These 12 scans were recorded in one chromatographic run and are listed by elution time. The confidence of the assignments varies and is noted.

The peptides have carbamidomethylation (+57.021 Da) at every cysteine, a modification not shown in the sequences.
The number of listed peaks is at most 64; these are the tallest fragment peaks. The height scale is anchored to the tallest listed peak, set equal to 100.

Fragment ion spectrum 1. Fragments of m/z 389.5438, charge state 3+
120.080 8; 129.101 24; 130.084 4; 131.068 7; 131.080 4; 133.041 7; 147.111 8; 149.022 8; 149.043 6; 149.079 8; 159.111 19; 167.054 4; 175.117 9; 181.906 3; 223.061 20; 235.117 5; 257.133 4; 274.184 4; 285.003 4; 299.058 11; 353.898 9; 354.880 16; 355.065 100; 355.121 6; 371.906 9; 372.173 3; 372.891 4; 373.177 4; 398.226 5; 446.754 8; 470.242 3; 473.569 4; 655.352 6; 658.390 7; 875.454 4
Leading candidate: unidentified

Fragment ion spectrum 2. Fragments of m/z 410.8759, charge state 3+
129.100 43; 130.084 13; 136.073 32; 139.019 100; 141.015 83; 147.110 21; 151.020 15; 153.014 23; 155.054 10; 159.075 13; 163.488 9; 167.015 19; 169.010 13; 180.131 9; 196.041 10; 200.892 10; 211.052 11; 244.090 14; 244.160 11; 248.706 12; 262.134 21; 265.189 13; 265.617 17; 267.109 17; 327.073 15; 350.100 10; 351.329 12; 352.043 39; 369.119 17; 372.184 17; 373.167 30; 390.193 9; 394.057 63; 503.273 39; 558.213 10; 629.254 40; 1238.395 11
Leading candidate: not identified

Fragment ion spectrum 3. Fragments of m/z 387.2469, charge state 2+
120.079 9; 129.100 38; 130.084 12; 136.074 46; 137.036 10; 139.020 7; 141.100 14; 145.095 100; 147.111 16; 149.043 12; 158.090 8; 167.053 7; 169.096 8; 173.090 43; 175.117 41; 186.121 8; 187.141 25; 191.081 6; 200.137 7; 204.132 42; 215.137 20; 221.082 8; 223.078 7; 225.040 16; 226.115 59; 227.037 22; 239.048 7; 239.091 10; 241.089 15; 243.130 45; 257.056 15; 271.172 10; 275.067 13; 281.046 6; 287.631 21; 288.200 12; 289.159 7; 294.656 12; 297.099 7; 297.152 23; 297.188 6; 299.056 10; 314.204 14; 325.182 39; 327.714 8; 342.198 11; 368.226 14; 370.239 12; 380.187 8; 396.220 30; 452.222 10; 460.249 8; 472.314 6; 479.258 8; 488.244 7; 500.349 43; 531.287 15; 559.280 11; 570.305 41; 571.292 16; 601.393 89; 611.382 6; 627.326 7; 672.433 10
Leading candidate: TATIVLR 85%; alternatively something unlisted 15%
Mass error: -1.9 ppm | Share of listed intensity explained: 32% | Species: Arabidopsis thaliana | Residues the ladder does not order: I4-V5
Peak annotations: a2 = 145.095, y5 = 601.393, b2 = 173.090, y4 = 500.349, y1 = 175.117, int. TIV = 314.204, y2 = 288.200, y3-NH3 = 370.239, y6 = 672.433, y2-NH3 = 271.172, y1-NH3 = 158.090, y6-H2O++ = 327.714

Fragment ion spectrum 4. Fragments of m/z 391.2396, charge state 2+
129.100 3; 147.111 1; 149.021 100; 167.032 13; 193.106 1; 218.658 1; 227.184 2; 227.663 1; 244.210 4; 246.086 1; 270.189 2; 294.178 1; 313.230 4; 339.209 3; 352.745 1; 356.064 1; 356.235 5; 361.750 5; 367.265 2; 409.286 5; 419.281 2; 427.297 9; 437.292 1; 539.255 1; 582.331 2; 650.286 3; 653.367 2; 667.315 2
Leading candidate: KVGHNVK 30%; alternatively something unlisted 70%
Peak annotations: y6 = 653.367, y1 = 147.111

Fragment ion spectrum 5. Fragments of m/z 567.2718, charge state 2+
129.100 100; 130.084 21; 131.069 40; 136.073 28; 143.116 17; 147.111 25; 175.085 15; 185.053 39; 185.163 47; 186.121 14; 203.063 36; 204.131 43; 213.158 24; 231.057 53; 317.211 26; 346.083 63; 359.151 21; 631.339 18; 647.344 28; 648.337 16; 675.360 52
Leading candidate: DDDITEQIGK 95%
Mass error: +3.7 ppm | Share of listed intensity explained: 63% | Residues the ladder does not order: T5-Q7
Peak annotations: y1-H2O = 129.100, b3 = 346.083, b2 = 231.057, y6 = 675.360, y2 = 204.131, a2 = 203.063, y3 = 317.211, y1 = 147.111, y1-NH3 = 130.084, int. TEQ = 359.151, y2-H2O = 186.121

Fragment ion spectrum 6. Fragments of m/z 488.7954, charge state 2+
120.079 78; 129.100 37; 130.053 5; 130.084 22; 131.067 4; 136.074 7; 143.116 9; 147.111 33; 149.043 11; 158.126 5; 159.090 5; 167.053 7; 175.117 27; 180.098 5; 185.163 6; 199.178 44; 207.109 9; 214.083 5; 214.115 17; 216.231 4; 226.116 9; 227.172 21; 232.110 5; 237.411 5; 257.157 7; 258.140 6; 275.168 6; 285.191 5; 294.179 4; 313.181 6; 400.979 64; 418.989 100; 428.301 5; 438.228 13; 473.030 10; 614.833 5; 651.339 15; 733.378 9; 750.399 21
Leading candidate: LLVNVYQK 90%
Mass error: +1.0 ppm | Share of listed intensity explained: 38% | Residues the ladder does not order: N4-V5
Peak annotations: a2 = 199.178, y1-H2O = 129.100, y1 = 147.111, y1-NH3 = 130.084, y6 = 750.399, b2 = 227.172, y5 = 651.339, y3 = 438.228, y6-NH3 = 733.378, y2-H2O = 257.157, Imm-Y = 136.074, y2-NH3 = 258.140, y2 = 275.168, int. VNV = 313.181

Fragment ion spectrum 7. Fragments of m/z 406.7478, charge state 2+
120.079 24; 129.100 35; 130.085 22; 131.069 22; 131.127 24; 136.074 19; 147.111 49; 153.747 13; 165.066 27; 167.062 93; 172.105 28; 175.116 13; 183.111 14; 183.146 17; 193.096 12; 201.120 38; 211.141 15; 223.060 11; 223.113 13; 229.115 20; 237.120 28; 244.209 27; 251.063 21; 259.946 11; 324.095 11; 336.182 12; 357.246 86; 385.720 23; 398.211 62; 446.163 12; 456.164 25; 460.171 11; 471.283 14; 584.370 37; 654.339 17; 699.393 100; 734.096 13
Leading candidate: IDLNPIK 70%; alternatively something unlisted 30%
Peak annotations: y6 = 699.393, y3 = 357.246, y1 = 147.111, a2 = 201.120, y5 = 584.370, y1-H2O = 129.100, y1-NH3 = 130.085, b2 = 229.115, y4 = 471.283

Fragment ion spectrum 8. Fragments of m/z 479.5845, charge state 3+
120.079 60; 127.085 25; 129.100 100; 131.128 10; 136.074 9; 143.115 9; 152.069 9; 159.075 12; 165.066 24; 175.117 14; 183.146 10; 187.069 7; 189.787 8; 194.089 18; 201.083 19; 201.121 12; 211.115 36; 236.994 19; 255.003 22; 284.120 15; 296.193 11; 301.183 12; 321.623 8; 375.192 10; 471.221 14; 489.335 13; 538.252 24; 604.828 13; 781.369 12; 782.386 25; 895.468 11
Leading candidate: no confident match

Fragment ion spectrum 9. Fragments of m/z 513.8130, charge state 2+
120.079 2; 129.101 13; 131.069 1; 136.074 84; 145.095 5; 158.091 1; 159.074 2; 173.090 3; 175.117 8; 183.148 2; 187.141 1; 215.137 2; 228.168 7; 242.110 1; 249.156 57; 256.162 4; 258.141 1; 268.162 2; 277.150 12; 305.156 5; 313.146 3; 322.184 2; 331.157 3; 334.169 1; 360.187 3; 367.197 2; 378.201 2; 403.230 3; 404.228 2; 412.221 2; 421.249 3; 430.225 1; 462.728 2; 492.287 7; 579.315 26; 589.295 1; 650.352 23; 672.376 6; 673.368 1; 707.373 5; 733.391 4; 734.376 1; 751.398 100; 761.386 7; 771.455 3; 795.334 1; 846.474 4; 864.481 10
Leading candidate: no reliable match

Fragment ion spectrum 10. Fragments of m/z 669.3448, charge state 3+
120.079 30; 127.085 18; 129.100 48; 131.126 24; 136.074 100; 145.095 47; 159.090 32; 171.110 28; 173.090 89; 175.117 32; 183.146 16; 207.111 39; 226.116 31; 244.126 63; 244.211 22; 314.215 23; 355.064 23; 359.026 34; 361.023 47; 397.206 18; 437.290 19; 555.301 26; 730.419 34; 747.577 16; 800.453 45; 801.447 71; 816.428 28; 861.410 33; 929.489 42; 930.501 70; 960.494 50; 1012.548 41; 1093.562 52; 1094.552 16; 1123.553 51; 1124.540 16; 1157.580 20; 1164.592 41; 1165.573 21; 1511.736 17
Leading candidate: LGNPLDSSVYGGEEVVSKR 85%; alternatively something unlisted 15%
Mass error: +0.5 ppm | Share of listed intensity explained: 21% | Residues the ladder does not order: L1-G2, P4-L5, D6-V9, G11-K18
Peak annotations: Imm-Y = 136.074, y10 = 1123.553, y9 = 960.494, y16++ = 861.410, y1 = 175.117, b2 = 171.110, y14 = 1511.736

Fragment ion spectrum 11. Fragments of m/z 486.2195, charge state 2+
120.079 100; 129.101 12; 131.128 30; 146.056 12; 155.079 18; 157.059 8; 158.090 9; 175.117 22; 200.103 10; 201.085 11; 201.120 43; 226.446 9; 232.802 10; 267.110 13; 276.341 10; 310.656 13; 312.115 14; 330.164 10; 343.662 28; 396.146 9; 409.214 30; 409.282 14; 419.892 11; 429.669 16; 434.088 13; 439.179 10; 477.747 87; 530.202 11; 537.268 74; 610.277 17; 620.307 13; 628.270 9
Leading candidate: no confident match

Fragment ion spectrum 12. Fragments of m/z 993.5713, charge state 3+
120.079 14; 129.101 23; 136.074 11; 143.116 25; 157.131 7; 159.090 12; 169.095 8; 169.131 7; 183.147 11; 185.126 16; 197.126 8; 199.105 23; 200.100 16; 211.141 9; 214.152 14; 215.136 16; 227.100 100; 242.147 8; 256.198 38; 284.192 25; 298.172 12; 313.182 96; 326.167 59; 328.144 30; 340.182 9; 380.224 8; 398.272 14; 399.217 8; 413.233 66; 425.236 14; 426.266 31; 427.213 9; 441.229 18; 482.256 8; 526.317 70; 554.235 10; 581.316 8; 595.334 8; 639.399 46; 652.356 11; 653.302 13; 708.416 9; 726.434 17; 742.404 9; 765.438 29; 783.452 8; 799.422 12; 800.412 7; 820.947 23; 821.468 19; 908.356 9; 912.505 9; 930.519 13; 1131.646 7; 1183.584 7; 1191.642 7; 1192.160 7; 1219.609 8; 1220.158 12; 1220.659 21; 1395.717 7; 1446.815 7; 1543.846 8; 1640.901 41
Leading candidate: no reliable match

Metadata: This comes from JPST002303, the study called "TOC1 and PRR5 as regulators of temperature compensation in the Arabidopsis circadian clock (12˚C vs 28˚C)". Origin (species): Arabidopsis thaliana. The enzyme used for digestion was trypsin. Spectra were acquired by HCD fragmentation; the instrument was Orbitrap Exploris 480.